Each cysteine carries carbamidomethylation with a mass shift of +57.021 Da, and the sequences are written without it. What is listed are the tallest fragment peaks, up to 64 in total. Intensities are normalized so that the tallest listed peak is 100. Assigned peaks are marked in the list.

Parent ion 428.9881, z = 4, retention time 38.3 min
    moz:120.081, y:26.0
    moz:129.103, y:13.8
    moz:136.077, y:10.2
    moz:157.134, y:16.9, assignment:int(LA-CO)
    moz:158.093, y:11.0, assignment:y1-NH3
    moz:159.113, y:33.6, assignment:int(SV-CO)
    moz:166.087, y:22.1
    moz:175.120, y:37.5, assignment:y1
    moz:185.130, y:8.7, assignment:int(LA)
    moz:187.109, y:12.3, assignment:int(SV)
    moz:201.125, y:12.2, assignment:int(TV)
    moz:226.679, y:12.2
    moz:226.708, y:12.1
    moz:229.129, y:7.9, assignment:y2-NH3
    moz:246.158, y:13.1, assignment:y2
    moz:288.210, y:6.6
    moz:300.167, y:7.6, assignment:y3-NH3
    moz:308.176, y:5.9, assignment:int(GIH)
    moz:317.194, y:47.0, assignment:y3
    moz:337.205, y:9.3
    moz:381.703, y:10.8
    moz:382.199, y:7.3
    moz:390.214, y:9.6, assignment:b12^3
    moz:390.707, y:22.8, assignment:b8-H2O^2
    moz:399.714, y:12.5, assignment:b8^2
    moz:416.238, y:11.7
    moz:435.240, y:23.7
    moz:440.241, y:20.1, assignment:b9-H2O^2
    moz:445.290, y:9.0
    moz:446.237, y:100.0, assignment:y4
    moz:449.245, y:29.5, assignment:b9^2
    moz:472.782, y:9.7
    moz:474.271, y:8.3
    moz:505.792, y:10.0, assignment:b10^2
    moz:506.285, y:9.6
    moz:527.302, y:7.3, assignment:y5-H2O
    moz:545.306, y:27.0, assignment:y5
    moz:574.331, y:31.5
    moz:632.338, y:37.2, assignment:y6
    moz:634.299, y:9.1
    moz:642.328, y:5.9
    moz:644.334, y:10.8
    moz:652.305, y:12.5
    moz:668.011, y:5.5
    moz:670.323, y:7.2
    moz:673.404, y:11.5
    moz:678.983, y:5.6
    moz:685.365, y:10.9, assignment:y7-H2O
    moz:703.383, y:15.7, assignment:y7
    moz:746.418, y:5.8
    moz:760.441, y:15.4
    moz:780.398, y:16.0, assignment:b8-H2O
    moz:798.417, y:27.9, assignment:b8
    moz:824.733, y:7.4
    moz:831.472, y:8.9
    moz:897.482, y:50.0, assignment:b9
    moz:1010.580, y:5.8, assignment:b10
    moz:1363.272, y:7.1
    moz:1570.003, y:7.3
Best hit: KGIHSSSTVLASVEAAR
Assignment confidence: secure
Close rivals: none close
Precursor mass error: +0.9 ppm | Explained intensity: 64% | Bond coverage: 9 of 16 | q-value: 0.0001 | From protein: Transcription factor Sp3 (SP3, Q02447) | Residues: 707-723 | Observed mass: 1711.923 Da | Order taken from the database: K1-T8

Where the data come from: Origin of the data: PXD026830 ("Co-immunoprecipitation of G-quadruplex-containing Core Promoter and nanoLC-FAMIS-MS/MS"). The specimen is from Homo sapiens. Sample conditions: strain: HEK293T; material: nuclear extract; extract: pull-down with biotinylated G4-containing core promoter DNA; treatment: vehicle (DMSO). Cleaved with trypsin. Measured on Orbitrap Exploris 480 (HCD).